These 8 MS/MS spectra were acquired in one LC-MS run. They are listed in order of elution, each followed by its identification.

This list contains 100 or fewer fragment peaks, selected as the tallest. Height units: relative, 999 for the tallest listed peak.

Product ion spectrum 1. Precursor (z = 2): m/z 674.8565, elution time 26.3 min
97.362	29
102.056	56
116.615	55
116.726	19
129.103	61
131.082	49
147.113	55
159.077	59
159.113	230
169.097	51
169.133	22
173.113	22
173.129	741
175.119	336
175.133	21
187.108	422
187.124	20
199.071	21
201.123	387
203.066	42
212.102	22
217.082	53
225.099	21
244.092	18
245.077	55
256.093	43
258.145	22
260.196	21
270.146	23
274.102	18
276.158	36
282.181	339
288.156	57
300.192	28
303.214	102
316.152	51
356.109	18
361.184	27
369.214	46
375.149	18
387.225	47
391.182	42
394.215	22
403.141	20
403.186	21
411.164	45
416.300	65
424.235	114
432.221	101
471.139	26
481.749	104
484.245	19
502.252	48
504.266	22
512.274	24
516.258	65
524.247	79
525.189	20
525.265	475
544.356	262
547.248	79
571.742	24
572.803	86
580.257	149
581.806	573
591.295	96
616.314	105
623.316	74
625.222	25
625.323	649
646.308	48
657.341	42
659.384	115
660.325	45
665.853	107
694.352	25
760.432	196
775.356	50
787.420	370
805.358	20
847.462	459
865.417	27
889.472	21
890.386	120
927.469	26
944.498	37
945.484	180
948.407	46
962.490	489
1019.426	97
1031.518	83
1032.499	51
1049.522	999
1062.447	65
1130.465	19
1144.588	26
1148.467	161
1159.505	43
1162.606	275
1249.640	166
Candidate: VSLSDSTDQLKR (confidence 0.99)
Calculated mass: 1347.6994 Da
Matched intensity: 64%
Backbone bonds with an ion: 11 of 11
Taxon: Paracoccus denitrificans
Measured neutral mass: 1347.698 Da
Peak labels:
a2 159.11
b2-H2O 169.10
y1 175.12
b2 187.11
TD-H2O internal 199.07
SD internal 203.07
TD internal 217.08
DQ internal 244.09
SLS-H2O internal 270.15
b3-H2O 282.18
SLS internal 288.16
b3 300.19
y2 303.21
LSD internal 316.15
b4-H2O 369.21
b4 387.23
SLSD internal 403.19
y3 416.30
y7^2 424.24
y8^2 481.75
b5-H2O 484.25
b5 502.25
y9-H2O^2 516.26
y9^2 525.27
y4 544.36
y10-H2O^2 572.80
y10^2 581.81
y11-H2O^2 616.31
y11^2 625.32
y5 659.38
precursor-H2O^2 665.85
y6 760.43
b8 805.36
y7 847.46
y8 962.49
y9-H2O 1031.52
y9-NH3 1032.50
y9 1049.52
y10-H2O 1144.59
y10 1162.61
y11 1249.64
Probably mixed in: SIEEDDLDAGER/2 at m/z 674.80, with b2 201.12, y3 361.18, y4 432.22, y5 547.25, y7 775.36, y8 890.39, y9 1019.43, y10 1148.47

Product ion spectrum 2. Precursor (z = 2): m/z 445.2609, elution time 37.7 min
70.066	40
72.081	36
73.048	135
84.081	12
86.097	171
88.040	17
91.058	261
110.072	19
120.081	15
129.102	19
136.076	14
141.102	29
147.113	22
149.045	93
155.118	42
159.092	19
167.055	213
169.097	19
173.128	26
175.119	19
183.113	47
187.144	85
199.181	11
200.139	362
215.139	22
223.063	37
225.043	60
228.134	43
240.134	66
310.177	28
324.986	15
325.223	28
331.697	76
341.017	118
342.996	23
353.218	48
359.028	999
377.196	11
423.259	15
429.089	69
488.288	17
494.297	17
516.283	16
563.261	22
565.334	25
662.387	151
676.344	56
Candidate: NIPAALYK (confidence 0.99)
Calculated mass: 888.5069 Da
Matched intensity: 31%
Backbone bonds with an ion: 6 of 7
Taxon: Paracoccus denitrificans
Measured neutral mass: 888.507 Da
Peak labels:
P immonium 70.07
K-NH3 immonium 84.08
L/I immonium 86.10
y1-H2O 129.10
Y immonium 136.08
y1 147.11
a2 200.14
b2 228.13
PAA internal 240.13
y2 310.18
y6^2 331.70
IPAA internal 353.22
y3 423.26
y4 494.30
PAALY internal 516.28
y5 565.33
y6 662.39

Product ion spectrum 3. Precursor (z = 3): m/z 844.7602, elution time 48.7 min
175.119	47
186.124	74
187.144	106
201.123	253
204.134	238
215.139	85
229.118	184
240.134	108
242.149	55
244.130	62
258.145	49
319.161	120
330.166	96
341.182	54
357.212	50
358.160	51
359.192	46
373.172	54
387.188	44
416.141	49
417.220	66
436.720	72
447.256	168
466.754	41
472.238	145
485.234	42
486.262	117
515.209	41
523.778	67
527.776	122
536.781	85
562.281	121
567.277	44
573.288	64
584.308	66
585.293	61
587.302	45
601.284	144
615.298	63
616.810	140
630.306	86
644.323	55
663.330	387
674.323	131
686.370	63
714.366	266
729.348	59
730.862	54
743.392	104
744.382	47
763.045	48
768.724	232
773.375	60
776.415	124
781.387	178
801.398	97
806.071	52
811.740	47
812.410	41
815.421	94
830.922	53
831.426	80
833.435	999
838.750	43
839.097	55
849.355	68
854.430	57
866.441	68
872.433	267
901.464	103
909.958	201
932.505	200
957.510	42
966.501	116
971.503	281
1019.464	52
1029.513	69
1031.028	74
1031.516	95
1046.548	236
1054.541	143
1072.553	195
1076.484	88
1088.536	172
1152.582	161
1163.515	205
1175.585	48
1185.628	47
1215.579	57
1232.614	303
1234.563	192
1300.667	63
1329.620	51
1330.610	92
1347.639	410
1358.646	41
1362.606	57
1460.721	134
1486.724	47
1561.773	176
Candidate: VEKDEISAVTIDGENVGITDKDGK (confidence 0.99)
Calculated mass: 2531.2603 Da
Matched intensity: 80%
Backbone bonds with an ion: 22 of 23
Taxon: Paracoccus denitrificans
Measured neutral mass: 2531.259 Da
Peak labels:
y2-H2O 186.12
a2 201.12
y2 204.13
b2 229.12
EK-H2O internal 240.13
KD internal 244.13
EK internal 258.15
y3 319.16
EIS internal 330.17
b3 357.21
DEI internal 358.16
SAVT internal 359.19
EKD internal 373.17
TIDG internal 387.19
DGEN internal 416.14
y8^2 417.22
b8^2 436.72
y4 447.26
y9^2 466.75
b4 472.24
y10^2 523.78
b10-H2O^2 527.78
b10^2 536.78
y5 562.28
a5 573.29
b5 601.28
y12^2 616.81
y6 663.33
y13^2 674.32
a6 686.37
b6 714.37
y14^2 730.86
y22^3 768.72
y7 776.42
y15^2 781.39
b7 801.40
y23^3 811.74
y8-H2O 815.42
y16^2 830.92
y16^2+i 831.43
y8 833.44
precursor-H2O^3 838.75
b8-H2O 854.43
y17^2 866.44
b8 872.43
y18^2 909.96
y9 932.51
y19^2 966.50
b9 971.50
y10-NH3 1029.51
y20^2 1031.03
y10 1046.55
b10-H2O 1054.54
b10 1072.55
y21^2 1088.54
y22^2 1152.58
y11 1175.59
b11 1185.63
y12-NH3 1215.58
y12 1232.61
b12 1300.67
y13-H2O 1329.62
y13-NH3 1330.61
y13 1347.64
y14 1460.72
b14 1486.72
y15 1561.77
Probably mixed in: ITIQASGGLSDDEIDR/2 at m/z 845.42, with y1 175.12, b2 215.14, y7 849.36, y9 1019.46, y10 1076.48, y11 1163.52, y13 1362.61

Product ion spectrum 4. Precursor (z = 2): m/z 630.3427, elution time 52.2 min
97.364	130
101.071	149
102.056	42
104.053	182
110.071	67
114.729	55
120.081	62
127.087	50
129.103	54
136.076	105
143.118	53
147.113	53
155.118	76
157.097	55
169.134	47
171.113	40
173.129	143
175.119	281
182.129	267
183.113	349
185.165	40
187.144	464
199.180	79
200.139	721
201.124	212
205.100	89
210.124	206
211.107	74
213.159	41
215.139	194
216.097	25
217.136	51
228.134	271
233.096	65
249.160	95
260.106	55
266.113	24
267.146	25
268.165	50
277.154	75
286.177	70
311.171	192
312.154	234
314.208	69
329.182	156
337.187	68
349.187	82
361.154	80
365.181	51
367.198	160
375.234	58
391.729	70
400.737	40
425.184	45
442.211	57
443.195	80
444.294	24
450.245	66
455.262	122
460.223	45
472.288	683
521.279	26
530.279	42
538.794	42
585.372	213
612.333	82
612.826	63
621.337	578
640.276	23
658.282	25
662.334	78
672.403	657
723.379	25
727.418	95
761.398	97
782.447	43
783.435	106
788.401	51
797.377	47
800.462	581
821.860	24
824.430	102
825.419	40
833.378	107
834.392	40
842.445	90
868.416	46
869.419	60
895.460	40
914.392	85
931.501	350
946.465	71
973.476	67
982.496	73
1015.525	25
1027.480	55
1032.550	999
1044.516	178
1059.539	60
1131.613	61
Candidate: QVTMQSLPSIR (confidence 0.99)
Calculated mass: 1258.6704 Da
Matched intensity: 64%
Backbone bonds with an ion: 9 of 10
Taxon: Paracoccus denitrificans
Measured neutral mass: 1258.671 Da
Peak labels:
a1 101.07
M immonium 104.05
VT-CO internal 173.13
y1 175.12
VT-H2O internal 183.11
a2 200.14
VT internal 201.12
TM-CO internal 205.10
b2-H2O 210.12
b2-NH3 211.11
QS internal 216.10
b2 228.13
TM internal 233.10
MQ internal 260.11
b3-H2O 311.17
b3-NH3 312.15
b3 329.18
TMQ internal 361.15
y3 375.23
y7-H2O^2 391.73
y7^2 400.74
b4-H2O 442.21
b4-NH3 443.20
y4-NH3 455.26
b4 460.22
y4 472.29
y5 585.37
precursor-H2O^2 621.34
b6-NH3 658.28
y6 672.40
y7-H2O 782.45
y7-NH3 783.44
b7 788.40
y7 800.46
b8-NH3 868.42
y8 931.50
y9-NH3 1015.53
y9 1032.55
y10 1131.61

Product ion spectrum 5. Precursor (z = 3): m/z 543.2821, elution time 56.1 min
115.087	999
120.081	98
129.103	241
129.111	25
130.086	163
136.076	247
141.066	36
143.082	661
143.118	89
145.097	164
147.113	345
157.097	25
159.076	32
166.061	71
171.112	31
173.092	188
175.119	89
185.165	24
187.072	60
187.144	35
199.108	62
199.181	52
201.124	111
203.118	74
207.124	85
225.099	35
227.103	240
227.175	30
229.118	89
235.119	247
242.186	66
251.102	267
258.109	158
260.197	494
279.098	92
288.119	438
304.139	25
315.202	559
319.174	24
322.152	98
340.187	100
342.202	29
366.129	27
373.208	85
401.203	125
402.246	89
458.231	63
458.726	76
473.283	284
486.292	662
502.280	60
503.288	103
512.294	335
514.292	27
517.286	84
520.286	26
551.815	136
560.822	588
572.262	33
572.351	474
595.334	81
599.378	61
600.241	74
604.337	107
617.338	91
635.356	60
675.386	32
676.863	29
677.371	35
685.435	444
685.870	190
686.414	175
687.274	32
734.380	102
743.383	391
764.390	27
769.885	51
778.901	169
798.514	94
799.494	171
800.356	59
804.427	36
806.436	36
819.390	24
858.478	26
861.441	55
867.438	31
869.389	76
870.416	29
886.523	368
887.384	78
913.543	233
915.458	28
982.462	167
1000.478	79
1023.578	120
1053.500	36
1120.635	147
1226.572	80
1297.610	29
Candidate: AADYSPHSLSIPEIK (confidence 0.99)
Calculated mass: 1626.8253 Da
Matched intensity: 61%
Backbone bonds with an ion: 13 of 14
Taxon: Paracoccus denitrificans
Measured neutral mass: 1626.824 Da
Peak labels:
a2 115.09
y1-H2O 129.10
y1-NH3 130.09
Y immonium 136.08
b2 143.08
y1 147.11
AD-CO internal 159.08
AD internal 187.07
PE-CO internal 199.11
SL internal 201.12
PH-CO internal 207.12
HS internal 225.10
PE internal 227.10
PH internal 235.12
y2-H2O 242.19
YS internal 251.10
b3 258.11
y2 260.20
DY internal 279.10
SPH-H2O internal 304.14
SPH internal 322.15
IPE internal 340.19
DYS internal 366.13
y4 486.29
y9-H2O^2 503.29
y9^2 512.29
y10-H2O^2 551.82
y10^2 560.82
y11-H2O^2 595.33
y5 599.38
y11^2 604.34
PHSLSI internal 635.36
y12-H2O^2 676.86
y12^2 685.87
y6 686.41
y13-H2O^2 734.38
y13^2 743.38
y14^2 778.90
y7 799.49
y8 886.52
y9 1023.58
y10 1120.64

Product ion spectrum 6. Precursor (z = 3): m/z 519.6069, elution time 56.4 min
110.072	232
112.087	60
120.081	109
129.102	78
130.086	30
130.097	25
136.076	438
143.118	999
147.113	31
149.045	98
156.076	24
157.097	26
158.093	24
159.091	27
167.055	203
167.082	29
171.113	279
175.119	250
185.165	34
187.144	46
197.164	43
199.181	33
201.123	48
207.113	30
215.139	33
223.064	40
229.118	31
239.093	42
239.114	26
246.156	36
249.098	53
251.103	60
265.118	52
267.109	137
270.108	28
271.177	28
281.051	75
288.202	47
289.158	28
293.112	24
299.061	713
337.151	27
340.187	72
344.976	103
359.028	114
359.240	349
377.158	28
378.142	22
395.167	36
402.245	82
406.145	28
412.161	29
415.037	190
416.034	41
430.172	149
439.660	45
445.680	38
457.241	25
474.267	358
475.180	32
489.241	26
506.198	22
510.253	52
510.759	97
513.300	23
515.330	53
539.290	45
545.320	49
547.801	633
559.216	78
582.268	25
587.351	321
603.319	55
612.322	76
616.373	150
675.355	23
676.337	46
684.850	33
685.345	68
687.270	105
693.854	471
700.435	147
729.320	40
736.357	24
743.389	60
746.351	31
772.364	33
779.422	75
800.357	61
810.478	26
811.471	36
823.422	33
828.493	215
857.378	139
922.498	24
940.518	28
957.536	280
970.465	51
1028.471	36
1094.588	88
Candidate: AVYEHEQILDALR (confidence 0.99)
Calculated mass: 1555.7995 Da
Matched intensity: 64%
Backbone bonds with an ion: 12 of 12
Taxon: Paracoccus denitrificans
Measured neutral mass: 1555.799 Da
Peak labels:
H immonium 110.07
R-NH3 immonium 112.09
Y immonium 136.08
a2 143.12
y1-NH3 158.09
b2 171.11
y1 175.12
LD-CO internal 201.12
LD internal 229.12
EH-CO internal 239.11
EH-H2O internal 249.10
YE-CO internal 265.12
EH internal 267.11
y2-NH3 271.18
y2 288.20
YE internal 293.11
y3 359.24
HEQ-H2O internal 377.16
HEQ internal 395.17
YEH-H2O internal 412.16
YEH internal 430.17
y4-NH3 457.24
y4 474.27
y9-NH3^2 539.29
y9^2 547.80
YEHE internal 559.22
b5-H2O 582.27
y5 587.35
y10-H2O^2 603.32
y10^2 612.32
y11-H2O^2 684.85
y11-NH3^2 685.35
y11^2 693.85
y6 700.44
b6 729.32
y12^2 743.39
y7-H2O 810.48
y7-NH3 811.47
y7 828.49
b7 857.38
y8-NH3 940.52
y8 957.54
b8 970.47
y9 1094.59

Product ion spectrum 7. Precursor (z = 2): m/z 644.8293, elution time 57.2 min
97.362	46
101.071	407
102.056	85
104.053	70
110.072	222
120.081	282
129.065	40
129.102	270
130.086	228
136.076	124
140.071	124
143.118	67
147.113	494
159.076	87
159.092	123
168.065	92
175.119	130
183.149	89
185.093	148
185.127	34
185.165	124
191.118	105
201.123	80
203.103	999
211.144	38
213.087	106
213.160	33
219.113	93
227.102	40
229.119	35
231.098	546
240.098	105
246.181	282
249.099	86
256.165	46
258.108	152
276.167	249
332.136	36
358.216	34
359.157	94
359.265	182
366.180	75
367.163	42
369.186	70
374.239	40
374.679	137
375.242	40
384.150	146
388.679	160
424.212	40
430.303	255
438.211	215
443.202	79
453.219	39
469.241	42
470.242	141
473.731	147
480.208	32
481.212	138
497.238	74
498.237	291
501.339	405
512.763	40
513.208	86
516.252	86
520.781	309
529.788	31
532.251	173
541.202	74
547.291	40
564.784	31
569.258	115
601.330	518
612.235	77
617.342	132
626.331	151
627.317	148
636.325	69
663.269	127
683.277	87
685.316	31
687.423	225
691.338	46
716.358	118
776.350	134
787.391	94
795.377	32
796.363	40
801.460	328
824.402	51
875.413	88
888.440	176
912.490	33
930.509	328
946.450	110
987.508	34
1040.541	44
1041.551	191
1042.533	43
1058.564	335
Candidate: TEQENWAALVK (confidence 0.99)
Calculated mass: 1287.6459 Da
Matched intensity: 50%
Backbone bonds with an ion: 9 of 10
Taxon: Paracoccus denitrificans
Measured neutral mass: 1287.644 Da
Peak labels:
Q immonium 101.07
E immonium 102.06
y1-H2O 129.10
y1-NH3 130.09
y1 147.11
W immonium 159.09
AL internal 185.13
LV-CO internal 185.17
a2 203.10
b2-H2O 213.09
LV internal 213.16
b2 231.10
EQ-H2O internal 240.10
y2 246.18
AAL internal 256.17
EQ internal 258.11
b3 359.16
y3 359.27
y4 430.30
NWAA internal 443.20
y5 501.34
y9-H2O^2 520.78
y9^2 529.79
precursor-NH3^2 636.33
y6 687.42
y7 801.46
y8-H2O 912.49
y8 930.51
y9-H2O 1040.54
y9-NH3 1041.55
y9 1058.56

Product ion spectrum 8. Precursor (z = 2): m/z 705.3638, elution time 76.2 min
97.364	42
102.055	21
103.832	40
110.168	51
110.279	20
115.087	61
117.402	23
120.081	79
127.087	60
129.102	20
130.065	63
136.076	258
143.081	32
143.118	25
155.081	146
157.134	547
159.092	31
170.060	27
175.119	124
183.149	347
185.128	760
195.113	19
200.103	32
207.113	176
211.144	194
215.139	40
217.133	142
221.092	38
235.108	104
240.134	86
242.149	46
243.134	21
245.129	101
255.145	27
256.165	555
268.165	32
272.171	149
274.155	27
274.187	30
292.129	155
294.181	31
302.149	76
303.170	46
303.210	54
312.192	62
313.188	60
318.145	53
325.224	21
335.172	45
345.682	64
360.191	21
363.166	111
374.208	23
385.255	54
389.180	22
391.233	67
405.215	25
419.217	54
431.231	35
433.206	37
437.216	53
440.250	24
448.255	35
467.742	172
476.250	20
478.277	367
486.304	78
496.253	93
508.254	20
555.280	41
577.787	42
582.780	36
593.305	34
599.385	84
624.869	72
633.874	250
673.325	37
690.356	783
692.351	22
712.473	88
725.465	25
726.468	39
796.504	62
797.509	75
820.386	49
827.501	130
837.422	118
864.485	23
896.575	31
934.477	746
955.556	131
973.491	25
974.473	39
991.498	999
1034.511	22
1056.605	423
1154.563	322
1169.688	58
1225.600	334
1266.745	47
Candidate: AIAYGPFPDGFVR (confidence 0.99)
Calculated mass: 1408.7139 Da
Matched intensity: 66%
Backbone bonds with an ion: 10 of 12
Taxon: Paracoccus denitrificans
Measured neutral mass: 1408.713 Da
Peak labels:
F immonium 120.08
GP-CO internal 127.09
Y immonium 136.08
GP internal 155.08
a2 157.13
y1 175.12
b2 185.13
AY-CO internal 207.11
PF-CO internal 217.13
YG internal 221.09
AY internal 235.11
PF internal 245.13
b3 256.17
y2 274.19
AYG internal 292.13
GPF internal 302.15
YGP internal 318.15
y6^2 345.68
AYGP internal 389.18
IAYG internal 405.22
y7^2 419.22
a5 448.26
y8^2 467.74
b5 476.25
y4 478.28
y9^2 496.25
y10^2 577.79
y5 593.31
y6-NH3 673.33
y6 690.36
y7 837.42
y8 934.48
y9-H2O 973.49
y9-NH3 974.47
y9 991.50
y10 1154.56
y11 1225.60

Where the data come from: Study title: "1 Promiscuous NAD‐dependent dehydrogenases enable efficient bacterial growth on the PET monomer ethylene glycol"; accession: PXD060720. This one is from Paracoccus denitrificans SD1. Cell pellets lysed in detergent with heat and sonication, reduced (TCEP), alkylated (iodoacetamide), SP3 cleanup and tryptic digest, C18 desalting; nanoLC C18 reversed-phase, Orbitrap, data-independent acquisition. Recorded for this sample: material: cells. Protease: trypsin. How were the spectra acquired? On Orbitrap Exploris 480, using HCD.